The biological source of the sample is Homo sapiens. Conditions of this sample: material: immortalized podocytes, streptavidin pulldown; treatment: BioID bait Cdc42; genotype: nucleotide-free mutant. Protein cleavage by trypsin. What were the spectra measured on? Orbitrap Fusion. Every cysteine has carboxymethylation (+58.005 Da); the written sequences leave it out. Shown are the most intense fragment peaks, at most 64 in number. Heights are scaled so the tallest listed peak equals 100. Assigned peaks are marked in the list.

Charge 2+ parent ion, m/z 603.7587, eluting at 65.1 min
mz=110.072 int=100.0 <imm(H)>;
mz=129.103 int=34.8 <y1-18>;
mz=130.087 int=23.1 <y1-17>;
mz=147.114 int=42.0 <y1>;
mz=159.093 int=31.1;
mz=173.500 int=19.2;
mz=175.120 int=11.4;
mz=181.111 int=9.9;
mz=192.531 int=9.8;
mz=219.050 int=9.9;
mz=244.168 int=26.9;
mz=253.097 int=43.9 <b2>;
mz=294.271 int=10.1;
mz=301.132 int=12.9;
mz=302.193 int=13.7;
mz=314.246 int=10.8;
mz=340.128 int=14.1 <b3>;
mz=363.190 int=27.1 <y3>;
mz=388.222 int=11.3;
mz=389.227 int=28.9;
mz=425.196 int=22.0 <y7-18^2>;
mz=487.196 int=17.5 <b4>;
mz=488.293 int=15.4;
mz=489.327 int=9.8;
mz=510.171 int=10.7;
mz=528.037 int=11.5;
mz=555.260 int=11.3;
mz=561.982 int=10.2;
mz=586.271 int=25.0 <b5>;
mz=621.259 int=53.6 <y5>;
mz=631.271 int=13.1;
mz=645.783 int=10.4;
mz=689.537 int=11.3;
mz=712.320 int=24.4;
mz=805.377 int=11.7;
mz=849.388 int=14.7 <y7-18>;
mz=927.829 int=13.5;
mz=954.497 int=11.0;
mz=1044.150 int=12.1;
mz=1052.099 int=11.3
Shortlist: {"HDSFVPCSEK": "99%"}
Molecular formula: C51H75N13O19S; Error: +0.5 ppm; Intensity explained: 51%; Protein match: ARF GTPase-activating protein GIT1 (GIT1, Q9Y2X7); Residues: 668-677